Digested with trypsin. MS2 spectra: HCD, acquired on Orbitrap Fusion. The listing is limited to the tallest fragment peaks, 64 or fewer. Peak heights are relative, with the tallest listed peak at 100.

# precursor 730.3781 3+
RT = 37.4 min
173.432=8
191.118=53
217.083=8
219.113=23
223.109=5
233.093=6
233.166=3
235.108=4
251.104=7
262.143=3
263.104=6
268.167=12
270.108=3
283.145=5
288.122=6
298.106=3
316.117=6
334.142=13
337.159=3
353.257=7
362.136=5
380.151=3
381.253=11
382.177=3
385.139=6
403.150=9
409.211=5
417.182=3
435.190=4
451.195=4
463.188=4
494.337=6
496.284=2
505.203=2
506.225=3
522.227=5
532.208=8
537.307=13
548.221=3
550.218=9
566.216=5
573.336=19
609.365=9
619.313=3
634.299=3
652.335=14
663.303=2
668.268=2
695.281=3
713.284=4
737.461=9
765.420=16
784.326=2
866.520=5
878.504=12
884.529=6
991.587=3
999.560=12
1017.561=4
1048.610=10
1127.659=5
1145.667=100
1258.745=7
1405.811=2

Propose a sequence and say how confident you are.
1. AFYSEADFIPGLIIDKFDK - very high, 99%

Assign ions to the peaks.
y2 (262.143) | y3 (409.211) | y4 (537.307) | y5 (652.335) | y6 (765.420) | y7 (878.504) | y8 (991.587) | y9 (1048.610) | y10 (1145.667) | y10^2 (573.336) | y11 (1258.745) | y12 (1405.811) | b2 (219.113) | b3 (382.177) | b7 (784.326) | y10-18 (1127.659) | b4-18 (451.195) | a2 (191.118) | int SE (217.083) | int YS-28 (223.109) | int YS-18 (233.093) | int DF-28 (235.108) | int YS (251.104) | int DF (263.104) | int IPG (268.167) | int SEA-18 (270.108) | int SEA (288.122) | int EAD-18 (298.106) | int EAD (316.117) | int ADF (334.142) | int YSE-18 (362.136) | int YSE (380.151) | int IPGL (381.253) | int SEAD (403.150) | int EADF (463.188) | int PGLII (494.337) | int DKFD (506.225) | int PGLIID (609.365)

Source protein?
Met-10+ like-protein (HMPREF0397_0168, D5RAD3), residues 100 to 118.

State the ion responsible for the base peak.
It is y10 at m/z 1145.667: the last 10 residues (PGLIIDKFDK), charge 1+.